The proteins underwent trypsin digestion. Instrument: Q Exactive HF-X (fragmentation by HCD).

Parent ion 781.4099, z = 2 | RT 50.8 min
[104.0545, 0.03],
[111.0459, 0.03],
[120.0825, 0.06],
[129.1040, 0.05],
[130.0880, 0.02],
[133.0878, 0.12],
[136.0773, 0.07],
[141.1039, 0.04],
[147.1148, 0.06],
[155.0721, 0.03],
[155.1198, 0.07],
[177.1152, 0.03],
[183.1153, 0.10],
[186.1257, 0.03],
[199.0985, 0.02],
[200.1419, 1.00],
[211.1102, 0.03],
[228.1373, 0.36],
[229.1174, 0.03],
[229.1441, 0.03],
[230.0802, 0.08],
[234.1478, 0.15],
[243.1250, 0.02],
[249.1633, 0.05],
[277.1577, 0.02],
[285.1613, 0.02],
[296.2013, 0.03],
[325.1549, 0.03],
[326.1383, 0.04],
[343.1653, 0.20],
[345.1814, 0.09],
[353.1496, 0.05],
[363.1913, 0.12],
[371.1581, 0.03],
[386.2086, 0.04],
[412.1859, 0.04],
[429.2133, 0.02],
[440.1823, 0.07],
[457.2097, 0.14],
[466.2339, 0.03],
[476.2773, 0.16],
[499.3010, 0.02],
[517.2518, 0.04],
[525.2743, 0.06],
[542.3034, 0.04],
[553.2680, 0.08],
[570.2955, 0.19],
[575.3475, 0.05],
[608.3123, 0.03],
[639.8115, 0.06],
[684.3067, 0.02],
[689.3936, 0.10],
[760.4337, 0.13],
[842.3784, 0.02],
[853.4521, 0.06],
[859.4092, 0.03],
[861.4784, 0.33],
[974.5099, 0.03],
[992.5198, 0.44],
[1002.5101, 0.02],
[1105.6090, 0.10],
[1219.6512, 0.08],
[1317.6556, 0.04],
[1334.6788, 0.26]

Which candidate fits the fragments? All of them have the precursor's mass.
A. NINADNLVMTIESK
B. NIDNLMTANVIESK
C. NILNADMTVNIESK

B
The b and y ions that match come to 6 for A, 16 for B and 7 for C.

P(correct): 0.99
Identified fragments:
mz,ion
200.1419,a2
992.5198,y9
228.1373,b2
861.4784,y8
1334.6788,y12
343.1653,b3
570.2955,b5
476.2773,y4
234.1478,y2
457.2097,b4
760.4337,y7
363.1913,y3
1105.6090,y10
689.3936,y6
345.1814,y3-18
553.2680,b5-17
230.0802,internal-DN
1219.6512,y11
440.1823,b4-17
147.1148,y1
129.1040,y1-18
575.3475,y5
326.1383,b3-17
1317.6556,y12-17
542.3034,a5
386.2086,internal-TANV
325.1549,b3-18
211.1102,b2-17
974.5099,y9-18
104.0545,M immonium
684.3067,b6-17
429.2133,a4
130.0880,y1-17
285.1613,internal-ANV